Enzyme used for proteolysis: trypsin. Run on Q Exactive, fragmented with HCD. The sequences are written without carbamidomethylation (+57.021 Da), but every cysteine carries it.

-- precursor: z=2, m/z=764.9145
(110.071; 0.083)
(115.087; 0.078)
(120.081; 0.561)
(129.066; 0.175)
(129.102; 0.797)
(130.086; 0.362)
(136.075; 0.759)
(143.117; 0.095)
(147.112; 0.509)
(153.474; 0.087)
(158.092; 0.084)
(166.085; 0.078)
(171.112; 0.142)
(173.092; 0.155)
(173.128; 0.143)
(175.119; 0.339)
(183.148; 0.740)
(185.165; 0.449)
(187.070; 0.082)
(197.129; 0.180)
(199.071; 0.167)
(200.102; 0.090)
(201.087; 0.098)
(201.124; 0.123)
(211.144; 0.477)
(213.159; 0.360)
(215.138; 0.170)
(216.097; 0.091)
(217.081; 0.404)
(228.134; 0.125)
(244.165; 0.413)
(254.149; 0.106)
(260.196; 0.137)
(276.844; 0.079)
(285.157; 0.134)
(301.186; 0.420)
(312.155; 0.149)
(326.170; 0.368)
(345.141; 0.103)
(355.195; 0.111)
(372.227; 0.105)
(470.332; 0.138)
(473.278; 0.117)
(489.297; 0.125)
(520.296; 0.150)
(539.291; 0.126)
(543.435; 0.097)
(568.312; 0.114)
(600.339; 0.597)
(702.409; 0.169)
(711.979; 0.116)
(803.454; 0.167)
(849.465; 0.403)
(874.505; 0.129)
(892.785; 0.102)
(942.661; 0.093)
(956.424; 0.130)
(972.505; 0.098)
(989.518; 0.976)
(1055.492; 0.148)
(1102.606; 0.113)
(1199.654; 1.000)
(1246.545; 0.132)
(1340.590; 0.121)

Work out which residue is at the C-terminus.
That is lysine (K).

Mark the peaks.
- 147.112: y1 +K
- 260.196: y2 +I
- 702.409: y7
- 803.454: y8 +T
- 874.505: y9 +A
- 989.518: y10 +D
- 1102.606: y11 +L
- 1199.654: y12 +P
- 600.339: y12 2+
- 217.081: b2 +ES
- 129.102: y1-H2O
- 130.086: y1-NH3
- 972.505: y10-NH3
- 199.071: b2-H2O
- 312.155: b3-H2O
- 216.097: int SAG
- 326.170: int PLD

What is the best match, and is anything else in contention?
ESIPLDATVQSAGIK
Confidence: 99%
Other possibilities: -